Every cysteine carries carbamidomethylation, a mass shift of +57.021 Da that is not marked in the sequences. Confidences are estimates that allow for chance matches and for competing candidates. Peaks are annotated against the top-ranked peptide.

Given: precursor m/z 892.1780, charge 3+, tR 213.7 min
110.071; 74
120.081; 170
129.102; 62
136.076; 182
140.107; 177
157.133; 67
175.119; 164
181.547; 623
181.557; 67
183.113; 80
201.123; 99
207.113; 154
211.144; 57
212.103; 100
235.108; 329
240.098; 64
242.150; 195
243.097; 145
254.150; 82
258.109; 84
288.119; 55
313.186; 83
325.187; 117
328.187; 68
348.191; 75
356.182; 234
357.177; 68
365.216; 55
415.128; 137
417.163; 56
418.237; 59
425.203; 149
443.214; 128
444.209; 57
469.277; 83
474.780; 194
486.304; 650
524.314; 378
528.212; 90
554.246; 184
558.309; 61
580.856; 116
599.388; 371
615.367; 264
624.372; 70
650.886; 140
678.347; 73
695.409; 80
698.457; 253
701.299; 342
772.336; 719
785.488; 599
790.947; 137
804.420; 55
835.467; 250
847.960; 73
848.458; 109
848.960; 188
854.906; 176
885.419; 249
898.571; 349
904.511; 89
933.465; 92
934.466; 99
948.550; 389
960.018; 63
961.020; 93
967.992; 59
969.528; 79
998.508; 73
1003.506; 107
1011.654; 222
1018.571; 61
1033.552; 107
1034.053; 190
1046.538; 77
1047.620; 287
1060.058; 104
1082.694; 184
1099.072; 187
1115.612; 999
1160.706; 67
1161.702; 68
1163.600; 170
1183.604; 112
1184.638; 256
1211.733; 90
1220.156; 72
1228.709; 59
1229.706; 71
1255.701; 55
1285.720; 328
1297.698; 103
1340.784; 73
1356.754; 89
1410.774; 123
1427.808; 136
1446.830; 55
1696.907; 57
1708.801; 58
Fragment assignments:
- 678.35: y6
- 904.51: y8 +LI
- 1115.61: y10 +PN
- 558.31: y10^2+
- 1285.72: y12 +GI
- 1356.75: y13 +A
- 835.47: b7
- 418.24: b7^2+
- 948.55: b8 +I
- 474.78: b8^2+
- 1047.62: b9 +V
- 524.31: b9^2+
- 1160.71: b10 +I
- 580.86: b10^2+
- 624.37: b11^2+ +S
- 695.41: b13^2+ +AA
- 1446.83: b14 +G
- 129.10: y1-H2O
- 1410.77: y14-NH3
- 969.53: y19-NH3^2+
- 615.37: b11-H2O^2+
- 650.89: b12-H2O^2+
- 1255.70: b24-H2O^2+
- 157.13: a1
- 242.15: int. AGI
- 288.12: int. TAD
- 313.19: int. AAGI
- 325.19: int. IPN
- 328.19: int. DIV
- 110.07: immonium H
- 1161.70: b10 iso1
Match: K[Propionyl]HTILADIVISAAGIPNLITADMIK
Confidence in the match: 0.85
Also possible: none of these, 0.15
Calculated mass: 2673.5139 Da | Error: -0.6 ppm | Backbone bonds with an ion: 11 of 24 | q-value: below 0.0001 | Taxon: Homo sapiens | Order taken from the database: K1-D7, P16-N17, T20-K25

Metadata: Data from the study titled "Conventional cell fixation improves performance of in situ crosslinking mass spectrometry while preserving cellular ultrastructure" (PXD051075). Species in the dataset: Escherichia coli and Homo sapiens. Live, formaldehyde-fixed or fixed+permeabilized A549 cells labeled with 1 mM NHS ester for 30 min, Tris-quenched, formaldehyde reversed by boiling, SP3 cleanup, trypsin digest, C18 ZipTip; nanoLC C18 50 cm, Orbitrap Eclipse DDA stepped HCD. The sample: strain: A549; material: cells; treatment: no fixation; dose: 1 mM labeling reagent; time: 30 min labeling; medium: Ham's F-12K with 10% FBS. Digestion enzyme: trypsin. The instrument was Orbitrap Eclipse, and the fragmentation method was HCD.